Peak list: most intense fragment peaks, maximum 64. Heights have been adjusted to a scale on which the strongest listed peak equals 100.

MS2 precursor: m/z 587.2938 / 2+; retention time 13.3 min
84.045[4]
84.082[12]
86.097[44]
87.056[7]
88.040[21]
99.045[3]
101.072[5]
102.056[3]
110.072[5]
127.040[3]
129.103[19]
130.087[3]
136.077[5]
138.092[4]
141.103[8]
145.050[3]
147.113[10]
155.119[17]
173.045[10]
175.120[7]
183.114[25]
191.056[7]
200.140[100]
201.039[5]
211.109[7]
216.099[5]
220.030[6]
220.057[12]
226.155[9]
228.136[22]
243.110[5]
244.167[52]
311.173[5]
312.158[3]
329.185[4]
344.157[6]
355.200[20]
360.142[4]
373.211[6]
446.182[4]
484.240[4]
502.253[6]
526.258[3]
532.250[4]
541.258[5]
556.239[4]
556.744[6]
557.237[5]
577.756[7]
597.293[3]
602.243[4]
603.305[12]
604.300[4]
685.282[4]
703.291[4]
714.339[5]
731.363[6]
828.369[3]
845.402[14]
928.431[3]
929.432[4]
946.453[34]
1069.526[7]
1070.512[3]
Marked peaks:
84.045 → Imm-E-H2O
84.082 → Imm-K-NH3
86.097 → Imm-L/I
87.056 → a1
101.072 → Imm-Q
102.056 → Imm-E
129.103 → y1-H2O
130.087 → y1-NH3
147.113 → y1
200.140 → a2
211.109 → b2-NH3
216.099 → internal TN
226.155 → y2-H2O
228.136 → b2
243.110 → internal NQ
244.167 → y2
311.173 → b3-H2O
312.158 → b3-NH3
329.185 → b3
344.157 → internal TNQ
355.200 → y3-H2O
360.142 → internal TEE
373.211 → y3
484.240 → y4-H2O
502.253 → y4
603.305 → y5
714.339 → y6-NH3
731.363 → y6
845.402 → y7
929.432 → y8-NH3
946.453 → y8
Peptide call: NLTNQTEEPK (99%)
Mods: none; Elemental formula: C48H80N14O20; Calculated monoisotopic mass: 1172.5673 Da; Mass error: +4.9 ppm; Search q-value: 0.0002; Source protein: Parasite-infected erythrocyte surface protein (PF3D7_0103900, Q8I2A1); Residues: 469-478; Protein's organism: Plasmodium falciparum; Precursor neutral mass: 1172.573 Da; Residues whose order the peaks leave open: N1-L2

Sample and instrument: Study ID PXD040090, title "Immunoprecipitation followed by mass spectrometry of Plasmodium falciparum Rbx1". Sample organism: Plasmodium falciparum 3D7. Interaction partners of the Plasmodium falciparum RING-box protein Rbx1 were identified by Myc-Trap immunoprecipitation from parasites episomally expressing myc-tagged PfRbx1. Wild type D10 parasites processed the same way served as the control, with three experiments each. Conditions of this sample: treatment: Myc-Trap immunoprecipitation; extract: anti-Myc immunoprecipitate eluate. Cleaved with trypsin. Instrument: Q Exactive HF, HCD.